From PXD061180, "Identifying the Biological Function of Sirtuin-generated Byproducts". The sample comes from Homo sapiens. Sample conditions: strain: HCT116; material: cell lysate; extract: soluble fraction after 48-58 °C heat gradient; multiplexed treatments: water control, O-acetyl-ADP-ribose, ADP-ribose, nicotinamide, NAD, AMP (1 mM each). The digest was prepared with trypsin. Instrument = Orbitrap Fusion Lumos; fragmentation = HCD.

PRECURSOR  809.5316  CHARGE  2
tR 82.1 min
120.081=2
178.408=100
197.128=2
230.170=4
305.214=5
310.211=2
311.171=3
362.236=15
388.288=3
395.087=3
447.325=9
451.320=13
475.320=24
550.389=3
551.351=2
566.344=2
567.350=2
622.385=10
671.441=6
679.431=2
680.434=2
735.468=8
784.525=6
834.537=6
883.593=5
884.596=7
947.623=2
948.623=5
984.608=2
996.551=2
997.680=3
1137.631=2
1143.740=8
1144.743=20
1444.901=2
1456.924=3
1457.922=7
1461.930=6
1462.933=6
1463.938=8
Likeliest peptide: [TMTpro]-GIPVLVLGNK[TMTpro]
Match probability: 0.99
Mods: a TMTpro tag on the N-terminus and a TMTpro tag on K10
Explained intensity: 36%
Bonds covered: 7 of 9
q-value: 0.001
Peak annotations:
120.081=2 unknown
178.408=100 unknown
197.128=2 unknown
230.170=4 unknown
305.214=5 cleaved tag
310.211=2 int. IPV
311.171=3 unknown
362.236=15 b1
388.288=3 unknown
395.087=3 unknown
447.325=9 a2
451.320=13 y1
475.320=24 b2
550.389=3 unknown
551.351=2 unknown
566.344=2 unknown
567.350=2 unknown
622.385=10 y3
671.441=6 b4
679.431=2 unknown
680.434=2 unknown
735.468=8 y4
784.525=6 b5
834.537=6 y5
883.593=5 b6
884.596=7 unknown
947.623=2 y6
948.623=5 unknown
984.608=2 unknown
996.551=2 unknown
997.680=3 unknown
1137.631=2 unknown
1143.740=8 y8
1144.743=20 unknown
1444.901=2 unknown
1456.924=3 unknown
1457.922=7 unknown
1461.930=6 unknown
1462.933=6 unknown
1463.938=8 unknown